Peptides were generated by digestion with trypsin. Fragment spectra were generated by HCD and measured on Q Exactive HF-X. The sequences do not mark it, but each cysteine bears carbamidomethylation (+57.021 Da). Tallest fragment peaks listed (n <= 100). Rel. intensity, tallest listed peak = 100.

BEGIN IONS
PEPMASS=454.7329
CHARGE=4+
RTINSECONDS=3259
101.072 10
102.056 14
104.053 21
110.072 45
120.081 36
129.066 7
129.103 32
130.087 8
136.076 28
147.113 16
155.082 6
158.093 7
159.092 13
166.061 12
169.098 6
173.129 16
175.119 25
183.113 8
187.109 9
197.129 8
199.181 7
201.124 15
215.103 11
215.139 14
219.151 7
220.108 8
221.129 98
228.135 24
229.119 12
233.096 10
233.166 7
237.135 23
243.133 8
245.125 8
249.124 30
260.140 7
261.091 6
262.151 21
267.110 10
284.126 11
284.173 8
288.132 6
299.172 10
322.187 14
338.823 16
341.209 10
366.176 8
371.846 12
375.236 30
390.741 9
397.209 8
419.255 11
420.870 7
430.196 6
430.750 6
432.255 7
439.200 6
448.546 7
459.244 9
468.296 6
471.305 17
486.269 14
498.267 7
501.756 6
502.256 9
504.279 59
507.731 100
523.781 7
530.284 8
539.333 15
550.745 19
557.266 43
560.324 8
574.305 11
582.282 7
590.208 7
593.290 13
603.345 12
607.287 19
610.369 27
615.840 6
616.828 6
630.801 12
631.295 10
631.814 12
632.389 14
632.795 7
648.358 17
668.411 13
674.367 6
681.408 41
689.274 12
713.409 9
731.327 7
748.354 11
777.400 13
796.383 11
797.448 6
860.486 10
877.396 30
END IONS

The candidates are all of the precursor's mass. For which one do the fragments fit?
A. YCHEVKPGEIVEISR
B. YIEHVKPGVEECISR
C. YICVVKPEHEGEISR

YCHEVKPGEIVEISR (A).

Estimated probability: 99%
Ion assignments:
y4: 504.28
H immonium: 110.07
y3: 375.24
Y immonium: 136.08
y1: 175.12
y2: 262.15
b9 2+: 550.75
b10 2+: 607.29
y4-H2O: 486.27
E immonium: 102.06
y5: 603.35
b5: 689.27
PGE internal: 284.13
PGEI internal: 397.21
y2-NH3: 245.13
HEV internal: 366.18
b4: 590.21
y1-NH3: 158.09